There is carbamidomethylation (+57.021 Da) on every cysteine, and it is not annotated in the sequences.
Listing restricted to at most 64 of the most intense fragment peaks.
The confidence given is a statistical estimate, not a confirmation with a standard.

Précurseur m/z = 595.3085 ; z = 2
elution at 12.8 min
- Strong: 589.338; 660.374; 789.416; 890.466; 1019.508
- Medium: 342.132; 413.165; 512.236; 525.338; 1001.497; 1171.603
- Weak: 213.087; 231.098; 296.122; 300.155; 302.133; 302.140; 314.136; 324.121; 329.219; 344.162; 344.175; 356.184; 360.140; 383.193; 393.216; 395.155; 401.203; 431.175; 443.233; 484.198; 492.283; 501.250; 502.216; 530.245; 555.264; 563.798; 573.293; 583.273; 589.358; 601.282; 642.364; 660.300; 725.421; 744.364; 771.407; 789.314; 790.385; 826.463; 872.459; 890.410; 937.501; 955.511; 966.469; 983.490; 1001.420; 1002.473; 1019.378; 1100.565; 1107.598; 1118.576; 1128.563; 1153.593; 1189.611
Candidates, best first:
1. AVETEAPVM(ox)VK | 0.99
Chemical formula: C51H88N12O18S
Theoretical neutral mass: 1188.6060 Da
Error: -3.0 ppm
Bonds covered: 8 of 10
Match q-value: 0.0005
Source protein: Os01g0178000 protein (P0509B06.2-1, A2ZPW5)
Location: 11-21
Observed mass: 1188.602 Da
Interpreted peaks:
mz,ion
393.216,y3
492.283,y4
589.338,y5
660.374,y6
789.416,y7
890.466,y8
1019.508,y9
1118.576,y10
300.155,b3
401.203,b4
530.245,b5
601.282,b6
329.219,y3-CH4SO
525.338,y5-CH4SO
725.421,y7-CH4SO
771.407,y7-H2O
826.463,y8-CH4SO
872.459,y8-H2O
955.511,y9-CH4SO
1001.497,y9-H2O
1002.473,y9-NH3
501.250,y9-H2O 2+
1100.565,y10-H2O
383.193,b4-H2O
512.236,b5-H2O
583.273,b6-H2O
1189.611,parent
213.087,internal ET-H2O
231.098,internal ET
302.133,internal TEA
342.132,internal ETE-H2O
344.162,internal PVM(ox)
360.140,internal ETE
431.175,internal ETEA
443.233,internal PVM(ox)V

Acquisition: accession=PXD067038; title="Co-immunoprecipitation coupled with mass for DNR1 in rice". This one is from Oryza sativa. Anti-Flag co-immunoprecipitation from ZH11/pAct::DNR1-Flag rice extract, 3xFlag peptide elution, SDS-PAGE, in-gel trypsin digestion; nanoLC (UltiMate 3000) Q-Exactive HF-X DDA, Mascot search. Sample conditions: strain: Zhonghua 11; genotype: pAct::DNR1-Flag transgenic; treatment: anti-Flag co-immunoprecipitation of DNR1-Flag; extract: anti-Flag immunoprecipitate, gel band. For digestion, trypsin was used. Fragmented using CID.